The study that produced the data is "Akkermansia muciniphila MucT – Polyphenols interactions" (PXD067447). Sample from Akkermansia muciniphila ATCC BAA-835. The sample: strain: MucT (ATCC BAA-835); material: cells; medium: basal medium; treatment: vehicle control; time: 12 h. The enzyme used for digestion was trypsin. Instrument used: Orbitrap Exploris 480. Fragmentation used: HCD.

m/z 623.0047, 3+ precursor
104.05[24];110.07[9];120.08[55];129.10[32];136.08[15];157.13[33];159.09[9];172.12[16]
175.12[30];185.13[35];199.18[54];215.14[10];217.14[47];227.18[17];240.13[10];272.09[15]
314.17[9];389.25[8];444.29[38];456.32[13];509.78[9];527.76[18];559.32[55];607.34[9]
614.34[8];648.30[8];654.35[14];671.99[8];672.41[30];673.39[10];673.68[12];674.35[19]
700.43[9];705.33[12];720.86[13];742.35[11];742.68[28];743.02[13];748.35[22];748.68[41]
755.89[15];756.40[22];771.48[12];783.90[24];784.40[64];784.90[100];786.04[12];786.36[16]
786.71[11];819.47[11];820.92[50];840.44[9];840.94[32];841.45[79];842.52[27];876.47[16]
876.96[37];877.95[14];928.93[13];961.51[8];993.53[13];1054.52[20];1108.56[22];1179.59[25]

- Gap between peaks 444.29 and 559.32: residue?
  The step is 115.03; aspartate (D) has residue mass 115.03 and matches it.

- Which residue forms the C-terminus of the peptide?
  R, arginine.

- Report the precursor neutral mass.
  It is 1865.992 Da, since (m/z − 1.00728) × 3 gives that value.

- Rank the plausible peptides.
  LLGFEKADSSFLDGIVR - 99%

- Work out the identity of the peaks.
  175.12 y1 | 444.29 y4 | 559.32 y5 | 672.41 y6 | 819.47 y7 | 993.53 y9 | 1108.56 y10 | 1179.59 y11 | 654.35 y12++ | 820.92 y15++ | 227.18 b2 | 199.18 a2 | 120.08 Imm-F

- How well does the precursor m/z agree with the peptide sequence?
  We calculate m/z 623.0035, so the error is +1.9 ppm.